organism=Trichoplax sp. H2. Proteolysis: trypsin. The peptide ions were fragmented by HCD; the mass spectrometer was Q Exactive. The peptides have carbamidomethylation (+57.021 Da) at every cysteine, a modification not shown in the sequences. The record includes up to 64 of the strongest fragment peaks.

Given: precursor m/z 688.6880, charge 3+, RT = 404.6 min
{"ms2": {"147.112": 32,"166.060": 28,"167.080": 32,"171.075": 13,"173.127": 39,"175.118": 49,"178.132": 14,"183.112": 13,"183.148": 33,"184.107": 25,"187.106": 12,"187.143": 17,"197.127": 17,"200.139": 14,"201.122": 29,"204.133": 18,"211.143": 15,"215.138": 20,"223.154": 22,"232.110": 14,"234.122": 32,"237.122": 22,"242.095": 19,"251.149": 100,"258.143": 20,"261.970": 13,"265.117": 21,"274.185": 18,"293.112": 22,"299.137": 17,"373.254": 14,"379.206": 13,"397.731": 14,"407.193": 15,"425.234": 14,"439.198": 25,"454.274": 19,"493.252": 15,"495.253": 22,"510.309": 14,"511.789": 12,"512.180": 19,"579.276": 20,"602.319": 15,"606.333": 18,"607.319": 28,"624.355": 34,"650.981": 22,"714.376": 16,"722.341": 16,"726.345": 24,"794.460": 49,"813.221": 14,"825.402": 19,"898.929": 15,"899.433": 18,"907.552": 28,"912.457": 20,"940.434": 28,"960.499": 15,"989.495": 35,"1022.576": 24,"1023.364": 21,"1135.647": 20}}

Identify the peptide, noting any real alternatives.
QMLTYYELDLGLNHVVR - high, 99%

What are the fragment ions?
175.118: y1; 232.110: a2; 242.095: b2-H2O; 274.185: y2; 373.254: y3; 397.731: y7 2+; 454.274: y8 2+; 510.309: y4; 511.789: y9 2+; 602.319: y15 3+; 624.355: y5; 714.376: y12 2+; 794.460: y7; 907.552: y8; 1022.576: y9; 1135.647: y10